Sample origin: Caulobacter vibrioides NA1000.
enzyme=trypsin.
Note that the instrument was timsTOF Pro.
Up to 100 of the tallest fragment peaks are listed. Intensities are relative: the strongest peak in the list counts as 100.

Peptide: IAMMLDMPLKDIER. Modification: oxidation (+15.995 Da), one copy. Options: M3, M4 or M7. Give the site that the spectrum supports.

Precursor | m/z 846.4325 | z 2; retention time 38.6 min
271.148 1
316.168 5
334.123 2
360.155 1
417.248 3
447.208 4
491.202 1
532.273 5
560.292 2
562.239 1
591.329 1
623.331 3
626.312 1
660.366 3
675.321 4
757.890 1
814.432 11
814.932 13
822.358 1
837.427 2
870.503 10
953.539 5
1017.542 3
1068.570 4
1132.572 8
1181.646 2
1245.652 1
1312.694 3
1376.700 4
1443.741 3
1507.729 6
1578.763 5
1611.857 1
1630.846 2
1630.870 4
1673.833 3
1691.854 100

M7 fits b4 at 447.208, b6 at 675.321 and y9 at 1132.572; the alternative, M4, fails to. ion(s): b3 at 316.168, y9 at 1132.572 and y11 at 1376.700 | fits: M7 | does not fit: M3. IAMMLDM(+15.99)PLKDIER, modified at M7.

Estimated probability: 0.99
Marked peaks:
316.168: b3
334.123: internal-AMM
417.248: y3
447.208: b4
491.202: internal-MMLD
532.273: y4
560.292: b5
591.329: y10-64^2
623.331: y10^2
660.366: y5
675.321: b6
814.432: parent-64^2
814.932: parent-64^2+i
822.358: b7
837.427: parent-18^2
870.503: y7
953.539: y8-64
1017.542: y8
1068.570: y9-64
1132.572: y9
1181.646: y10-64
1245.652: y10
1312.694: y11-64
1376.700: y11
1443.741: y12-64
1507.729: y12
1578.763: y13
1691.854: parent